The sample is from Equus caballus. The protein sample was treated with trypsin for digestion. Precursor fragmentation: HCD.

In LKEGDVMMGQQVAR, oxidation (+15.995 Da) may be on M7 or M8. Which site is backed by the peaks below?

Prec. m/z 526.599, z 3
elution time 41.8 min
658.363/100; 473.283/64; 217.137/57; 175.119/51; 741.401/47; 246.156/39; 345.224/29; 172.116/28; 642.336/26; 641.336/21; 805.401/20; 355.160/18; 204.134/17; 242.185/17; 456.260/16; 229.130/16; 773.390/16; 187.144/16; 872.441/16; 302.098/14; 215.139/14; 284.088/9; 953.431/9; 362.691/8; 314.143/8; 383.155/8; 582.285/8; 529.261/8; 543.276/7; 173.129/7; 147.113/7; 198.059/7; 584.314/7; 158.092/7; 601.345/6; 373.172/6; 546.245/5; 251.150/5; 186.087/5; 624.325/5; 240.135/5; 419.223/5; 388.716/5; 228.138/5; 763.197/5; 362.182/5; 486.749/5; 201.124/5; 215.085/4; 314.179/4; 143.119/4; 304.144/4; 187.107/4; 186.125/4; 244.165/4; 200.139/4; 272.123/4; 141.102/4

With the modification on M8 there is a fit to b7 at 773.390 and y7 at 805.401; with it on M7 there is not. Assigned site M8: LKEGDVMM[Oxidation]GQQVAR.

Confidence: 0.99
Peaks accounted for:
y1: 175.119
y2: 246.156
y3: 345.224
y4: 473.283
y5: 601.345
y6: 658.363
y7: 805.401
b2: 242.185
b5: 543.276
b7: 773.390
y1-17: 158.092
y2-17: 229.130
y4-17: 456.260
y5-17: 584.314
y6-17: 641.336
y7-64: 741.401
y8-64: 872.441
GQ internal: 186.087
GDV internal: 272.123
EGD-18 internal: 284.088
EGD internal: 302.098